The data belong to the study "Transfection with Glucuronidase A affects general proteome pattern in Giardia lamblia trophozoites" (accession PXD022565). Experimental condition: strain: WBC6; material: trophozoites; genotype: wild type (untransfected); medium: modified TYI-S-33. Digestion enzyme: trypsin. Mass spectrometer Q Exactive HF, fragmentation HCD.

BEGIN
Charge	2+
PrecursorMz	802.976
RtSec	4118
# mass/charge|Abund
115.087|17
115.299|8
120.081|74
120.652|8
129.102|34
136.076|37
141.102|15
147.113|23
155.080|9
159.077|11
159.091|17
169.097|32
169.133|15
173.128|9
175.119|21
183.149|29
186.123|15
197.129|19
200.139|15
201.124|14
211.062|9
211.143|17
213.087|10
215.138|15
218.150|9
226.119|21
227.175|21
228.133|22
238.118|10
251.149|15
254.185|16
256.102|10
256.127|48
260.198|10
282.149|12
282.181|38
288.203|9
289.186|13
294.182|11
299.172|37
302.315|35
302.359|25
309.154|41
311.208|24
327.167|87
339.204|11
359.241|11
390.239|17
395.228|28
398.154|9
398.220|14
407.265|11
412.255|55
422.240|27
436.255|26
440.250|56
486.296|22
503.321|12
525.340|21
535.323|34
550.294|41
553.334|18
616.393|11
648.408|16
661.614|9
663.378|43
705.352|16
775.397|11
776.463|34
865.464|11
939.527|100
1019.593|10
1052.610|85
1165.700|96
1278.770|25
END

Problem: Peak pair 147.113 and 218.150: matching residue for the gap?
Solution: The gap is 71.037, which matches alanine (A), residue mass 71.037.

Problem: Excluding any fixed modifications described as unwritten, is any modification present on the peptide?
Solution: No modification to report.

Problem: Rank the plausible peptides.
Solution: TGPAILLYIINFAAK
Certainty: 99%

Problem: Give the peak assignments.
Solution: y1 at 147.113 | y2 at 218.150 | y3 at 289.186 | y4 at 436.255 | y5 at 550.294 | y6 at 663.378 | y7 at 776.463 | y8 at 939.527 | y9 at 1052.610 | y10 at 1165.700 | y11 at 1278.770 | b2 at 159.077 | b3 at 256.127 | b4 at 327.167 | b5 at 440.250 | b6 at 553.334 | y1-H2O at 129.102 | y2-H2O at 200.139 | y2-NH3 at 201.124 | b3-H2O at 238.118 | b4-H2O at 309.154 | b5-H2O at 422.240 | b6-H2O at 535.323 | b7-H2O at 648.408 | a3 at 228.133 | a4 at 299.172 | a5 at 412.255 | a6 at 525.340 | int. PA-CO at 141.102 | int. GP at 155.080 | int. PA at 169.097 | int. GPA at 226.119 | int. IL at 227.175 | int. PAI at 282.181 | int. GPAI at 339.204 | int. LLY at 390.239 | int. ILLY at 503.321 | imm(F) at 120.081 | imm(Y) at 136.076

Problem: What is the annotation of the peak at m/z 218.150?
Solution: The ion observed at m/z 218.150 is y2. It represents the last 2 residues (AK), charge 1+.

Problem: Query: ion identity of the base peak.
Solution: m/z: 939.527 | Ion: y8 | Description: the last 8 residues (YIINFAAK), charge 1+

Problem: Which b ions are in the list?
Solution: b2, b3, b4, b5 and b6.

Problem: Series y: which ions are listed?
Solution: y1, y2, y3, y4, y5, y6, y7, y8, y9, y10 and y11.